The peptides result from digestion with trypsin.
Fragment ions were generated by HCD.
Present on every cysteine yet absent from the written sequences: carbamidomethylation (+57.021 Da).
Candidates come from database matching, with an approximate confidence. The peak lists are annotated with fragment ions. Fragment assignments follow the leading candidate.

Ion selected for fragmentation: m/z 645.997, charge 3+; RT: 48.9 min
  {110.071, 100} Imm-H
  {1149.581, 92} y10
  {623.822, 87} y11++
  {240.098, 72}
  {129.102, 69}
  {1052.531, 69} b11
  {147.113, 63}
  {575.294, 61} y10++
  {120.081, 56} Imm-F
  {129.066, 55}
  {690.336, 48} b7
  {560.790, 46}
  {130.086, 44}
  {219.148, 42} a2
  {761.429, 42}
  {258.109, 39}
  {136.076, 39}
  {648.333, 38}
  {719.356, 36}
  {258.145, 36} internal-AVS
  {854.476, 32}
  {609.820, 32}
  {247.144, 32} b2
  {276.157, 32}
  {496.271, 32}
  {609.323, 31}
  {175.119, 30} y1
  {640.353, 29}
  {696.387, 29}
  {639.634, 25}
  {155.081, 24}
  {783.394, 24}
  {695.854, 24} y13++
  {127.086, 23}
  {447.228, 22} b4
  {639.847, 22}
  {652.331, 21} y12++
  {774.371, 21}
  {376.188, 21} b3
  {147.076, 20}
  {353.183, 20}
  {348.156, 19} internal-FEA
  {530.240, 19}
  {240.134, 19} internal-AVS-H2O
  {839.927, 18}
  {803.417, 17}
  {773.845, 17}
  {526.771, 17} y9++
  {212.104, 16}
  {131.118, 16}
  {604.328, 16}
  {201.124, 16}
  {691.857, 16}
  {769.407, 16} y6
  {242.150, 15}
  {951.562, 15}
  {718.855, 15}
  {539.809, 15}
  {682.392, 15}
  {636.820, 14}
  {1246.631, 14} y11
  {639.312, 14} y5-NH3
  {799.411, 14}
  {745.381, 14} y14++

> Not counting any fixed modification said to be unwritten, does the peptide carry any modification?
The answer is no.

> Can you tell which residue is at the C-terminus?
R, that is, arginine.

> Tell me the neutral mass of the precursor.
That works out to 1934.969 Da: (m/z − 1.00728) × 3.

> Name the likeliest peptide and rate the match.
1. VFEAVSGPPPADLCHALR, probability 99%